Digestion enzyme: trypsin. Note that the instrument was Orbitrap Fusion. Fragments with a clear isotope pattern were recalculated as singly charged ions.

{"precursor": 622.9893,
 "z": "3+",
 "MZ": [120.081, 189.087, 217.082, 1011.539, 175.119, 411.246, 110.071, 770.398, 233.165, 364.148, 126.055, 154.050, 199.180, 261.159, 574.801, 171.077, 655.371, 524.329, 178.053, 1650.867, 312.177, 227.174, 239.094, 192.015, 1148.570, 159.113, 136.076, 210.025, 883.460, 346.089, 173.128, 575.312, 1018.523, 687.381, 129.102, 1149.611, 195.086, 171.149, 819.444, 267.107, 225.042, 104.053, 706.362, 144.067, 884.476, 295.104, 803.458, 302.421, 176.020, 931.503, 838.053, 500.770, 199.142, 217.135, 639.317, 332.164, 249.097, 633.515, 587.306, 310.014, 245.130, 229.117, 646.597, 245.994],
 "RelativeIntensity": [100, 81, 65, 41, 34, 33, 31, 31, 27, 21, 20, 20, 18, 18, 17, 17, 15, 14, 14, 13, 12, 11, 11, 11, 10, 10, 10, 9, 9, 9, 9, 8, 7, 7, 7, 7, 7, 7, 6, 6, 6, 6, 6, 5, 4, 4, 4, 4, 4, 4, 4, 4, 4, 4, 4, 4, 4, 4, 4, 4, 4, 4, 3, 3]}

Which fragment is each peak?
120.081 (imm. F) | 189.087 (a2) | 217.082 (b2) | 1011.539 (y9) | 175.119 (y1) | 411.246 (y3) | 110.071 (imm. H) | 770.398 (y6) | 233.165 (int FL-CO) | 364.148 (b3) | 199.180 (int LL-CO) | 261.159 (int FL) | 574.801 (y10 2+) | 655.371 (y5) | 524.329 (y4) | 1650.867 (y14) | 312.177 (y2) | 227.174 (int LL) | 195.086 (int HG) | 267.107 (int EH) | 104.053 (imm. M) | 217.135 (int MI-CO) | 639.317 (y11 2+) | 249.097 (int EH-H2O) | 245.130 (int MI) | 229.117 (int ID)

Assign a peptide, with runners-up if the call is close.
SEFLLEHGAIDMIVHR
Est. probability: 99%

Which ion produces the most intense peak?
The signal at m/z 120.081 is annotated imm. F: the immonium ion of phenylalanine.